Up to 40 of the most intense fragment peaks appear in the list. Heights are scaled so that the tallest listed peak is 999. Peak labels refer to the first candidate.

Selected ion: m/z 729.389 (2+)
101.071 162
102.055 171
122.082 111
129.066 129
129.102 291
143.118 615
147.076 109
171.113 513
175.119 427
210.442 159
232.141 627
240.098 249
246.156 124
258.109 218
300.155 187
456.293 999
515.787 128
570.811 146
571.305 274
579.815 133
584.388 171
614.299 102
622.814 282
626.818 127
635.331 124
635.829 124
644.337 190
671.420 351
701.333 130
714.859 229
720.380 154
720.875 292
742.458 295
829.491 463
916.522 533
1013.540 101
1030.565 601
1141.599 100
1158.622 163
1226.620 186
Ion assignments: Q immonium (101.071) | E immonium (102.055) | a2 (143.118) | b2 (171.113) | y1 (175.119) | internal EQ-18 (240.098) | y2 (246.156) | internal EQ (258.109) | b3 (300.155) | y4 (456.293) | y10^2 (515.787) | y11-18^2 (570.811) | y11-17^2 (571.305) | y11^2 (579.815) | y5 (584.388) | y12-18^2 (635.331) | y12-17^2 (635.829) | y12^2 (644.337) | y6 (671.420) | p-18^2 (720.380) | p-17^2 (720.875) | y7 (742.458) | y8 (829.491) | y9 (916.522) | y10-17 (1013.540) | y10 (1030.565) | y11-17 (1141.599) | y11 (1158.622)
Assignment: GLEQNSSASKPLAR
Assignment confidence: 0.99
Modifications: none
Elemental formula: C60H104N20O22
Calculated monoisotopic mass: 1456.7634 Da
Share of listed intensity explained: 76%
Bonds covered: 11 of 13
Observed mass: 1456.763 Da
Order not fixed by the main ion series: G1-L2, P11-L12

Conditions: The sample is from Macrostomum lignano. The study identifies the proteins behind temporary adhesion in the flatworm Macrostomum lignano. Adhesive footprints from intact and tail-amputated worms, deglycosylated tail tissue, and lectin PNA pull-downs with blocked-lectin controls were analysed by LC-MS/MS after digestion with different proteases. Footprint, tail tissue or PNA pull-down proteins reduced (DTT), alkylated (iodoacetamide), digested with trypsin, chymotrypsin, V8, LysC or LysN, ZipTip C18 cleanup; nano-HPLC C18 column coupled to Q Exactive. Sample conditions: strain: DV1. The digest was prepared with trypsin. Peptides were fragmented with HCD and the spectra were recorded on Q Exactive.